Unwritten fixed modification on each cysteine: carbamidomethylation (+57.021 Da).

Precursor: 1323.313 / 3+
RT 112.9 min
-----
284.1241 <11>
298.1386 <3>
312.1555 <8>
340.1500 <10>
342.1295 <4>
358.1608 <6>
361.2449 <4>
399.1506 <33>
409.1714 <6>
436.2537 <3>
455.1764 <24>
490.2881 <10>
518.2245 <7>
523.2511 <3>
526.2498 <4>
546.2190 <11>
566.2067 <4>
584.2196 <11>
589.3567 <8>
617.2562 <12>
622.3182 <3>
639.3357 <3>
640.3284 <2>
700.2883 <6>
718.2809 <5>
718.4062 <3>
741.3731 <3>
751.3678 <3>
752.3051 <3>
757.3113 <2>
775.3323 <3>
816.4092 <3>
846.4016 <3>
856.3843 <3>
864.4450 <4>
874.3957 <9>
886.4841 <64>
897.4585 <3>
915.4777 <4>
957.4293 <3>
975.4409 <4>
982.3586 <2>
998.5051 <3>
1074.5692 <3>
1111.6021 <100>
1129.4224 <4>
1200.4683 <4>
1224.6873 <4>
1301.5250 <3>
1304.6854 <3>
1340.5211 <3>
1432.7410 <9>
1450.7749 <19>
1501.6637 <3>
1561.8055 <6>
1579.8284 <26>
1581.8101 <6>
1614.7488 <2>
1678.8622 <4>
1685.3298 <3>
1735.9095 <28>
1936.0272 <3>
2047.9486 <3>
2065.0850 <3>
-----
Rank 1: QDIDEPADDFATGVTTQVESLGVEEPLPQPAEVEITK (confidence 90%)
Chemical formula: C172H271N41O66; Calculated monoisotopic mass: 3966.9110 Da; Matched intensity: 77%; Bonds covered: 12 of 36; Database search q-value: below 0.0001; Protein: BTB domain-containing protein (SMACR_07310, A0A8S8ZHR1); Position in protein: 280-316; Neutral mass: 3966.917 Da; Order taken from the database: Q1-V18, S20-L21, G22-V23, E25-P26, P28-Q29, P30-A31, I35-K37
Fragment ions:
-----
284.1241 <11> internal PAD
298.1386 <3> internal EPA
312.1555 <8> unknown
340.1500 <10> b3-17
342.1295 <4> internal DEP
358.1608 <6> internal IDE
361.2449 <4> y3
399.1506 <33> internal PADD
409.1714 <6> unknown
436.2537 <3> internal PLPQ
455.1764 <24> b4-17
490.2881 <10> y4
518.2245 <7> unknown
523.2511 <3> internal PQPAE
526.2498 <4> internal PAEVE
546.2190 <11> internal PADDF
566.2067 <4> unknown
584.2196 <11> b5-17
589.3567 <8> y5
617.2562 <12> internal PADDFA
622.3182 <3> internal PQPAEV
639.3357 <3> internal PAEVEI
640.3284 <2> unknown
700.2883 <6> unknown
718.2809 <5> unknown
718.4062 <3> y6
741.3731 <3> unknown
751.3678 <3> unknown
752.3051 <3> b7-17
757.3113 <2> unknown
775.3323 <3> unknown
816.4092 <3> unknown
846.4016 <3> unknown
856.3843 <3> unknown
864.4450 <4> unknown
874.3957 <9> unknown
886.4841 <64> y8
897.4585 <3> unknown
915.4777 <4> unknown
957.4293 <3> unknown
975.4409 <4> unknown
982.3586 <2> b9-17
998.5051 <3> unknown
1074.5692 <3> unknown
1111.6021 <100> y10
1129.4224 <4> b10-17
1200.4683 <4> b11-17
1224.6873 <4> y11
1301.5250 <3> b12-17
1304.6854 <3> unknown
1340.5211 <3> unknown
1432.7410 <9> unknown
1450.7749 <19> y13
1501.6637 <3> unknown
1561.8055 <6> y14-18
1579.8284 <26> y14
1581.8101 <6> unknown
1614.7488 <2> unknown
1678.8622 <4> unknown
1685.3298 <3> unknown
1735.9095 <28> y16
1936.0272 <3> y18
2047.9486 <3> unknown
2065.0850 <3> y19
-----

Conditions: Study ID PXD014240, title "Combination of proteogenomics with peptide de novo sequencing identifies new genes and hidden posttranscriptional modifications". Organism: Sordaria macrospora. Conditions of this sample: strain: R19027 (wild type); genotype: wild type; genome: PRJNA391581; material: mycelium; time: 7 days; medium: BMM liquid medium; method: trypsin digestion, pH 8. Proteins were subjected to digestion with trypsin.